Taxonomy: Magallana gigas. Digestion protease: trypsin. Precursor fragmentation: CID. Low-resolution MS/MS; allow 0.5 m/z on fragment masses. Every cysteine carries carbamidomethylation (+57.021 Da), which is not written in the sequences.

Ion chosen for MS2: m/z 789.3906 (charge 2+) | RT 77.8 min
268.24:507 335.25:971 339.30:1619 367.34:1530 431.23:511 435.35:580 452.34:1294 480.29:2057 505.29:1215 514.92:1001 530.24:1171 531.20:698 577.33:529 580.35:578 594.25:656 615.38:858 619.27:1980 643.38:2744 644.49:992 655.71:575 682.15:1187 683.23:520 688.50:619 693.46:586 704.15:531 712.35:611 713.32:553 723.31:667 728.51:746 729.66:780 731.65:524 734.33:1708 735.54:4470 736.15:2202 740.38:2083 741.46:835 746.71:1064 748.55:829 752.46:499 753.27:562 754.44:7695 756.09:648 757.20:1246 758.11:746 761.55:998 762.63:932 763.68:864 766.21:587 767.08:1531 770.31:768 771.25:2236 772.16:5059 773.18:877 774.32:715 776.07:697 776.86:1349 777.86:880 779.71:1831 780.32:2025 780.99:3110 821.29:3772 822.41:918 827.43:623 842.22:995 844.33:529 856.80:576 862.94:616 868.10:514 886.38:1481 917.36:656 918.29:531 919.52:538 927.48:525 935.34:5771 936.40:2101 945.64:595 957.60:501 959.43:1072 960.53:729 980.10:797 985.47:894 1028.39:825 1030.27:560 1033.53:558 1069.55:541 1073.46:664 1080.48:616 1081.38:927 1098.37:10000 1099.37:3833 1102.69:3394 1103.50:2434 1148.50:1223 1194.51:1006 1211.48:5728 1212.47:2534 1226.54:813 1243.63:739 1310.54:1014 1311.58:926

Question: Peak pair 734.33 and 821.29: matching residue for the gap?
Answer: Observed 86.96, residue mass 87.03, matched to serine (S).

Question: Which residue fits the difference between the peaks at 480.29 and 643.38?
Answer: The gap comes to 163.09. The residue that fits is tyrosine (Y), residue mass 163.06.

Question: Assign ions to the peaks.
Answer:
335.25,y2+ +CR
505.29,y4+ +GI
619.27,y5+ +N
734.33,y6+ +D
821.29,y7+ +S
935.34,y8+ +N
1098.37,y9+ +Y
1211.48,y10+ +I
1310.54,y11+ +V
712.35,y12++ +L
268.24,b3+ +GPL
367.34,b4+ +V
480.29,b5+ +I
643.38,b6+ +Y
844.33,b8+ +NS
959.43,b9+ +D
1073.46,b10+ +N
1243.63,b12+ +GI
431.23,y3-NH3+
917.36,y8-H2O+
1080.48,y9-H2O+
1081.38,y9-NH3+
1194.51,y10-NH3+
740.38,b7-NH3+
827.43,b8-NH3+
1226.54,b12-NH3+
339.30,a4+
452.34,a5+
615.38,a6+
780.32,parent-H2O++
644.49,b6+ M+1
741.46,b7-NH3+ M+1
822.41,y7+ M+1
936.40,y8+ M+1
960.53,b9+ M+1
1099.37,y9+ M+1
1212.47,y10+ M+1
1311.58,y11+ M+1

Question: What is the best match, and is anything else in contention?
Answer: GPLVIYNSDNGICR, very strong

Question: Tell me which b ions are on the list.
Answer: b3, b4, b5, b6, b8, b9, b10 and b12.

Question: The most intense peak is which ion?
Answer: Ion: y9+. m/z: 1098.37. Corresponds to the last 9 residues (YNSDNGICR), charge 1+.

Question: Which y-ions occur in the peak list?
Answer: y2, y4, y5, y6, y7, y8, y9, y10, y11 and y12.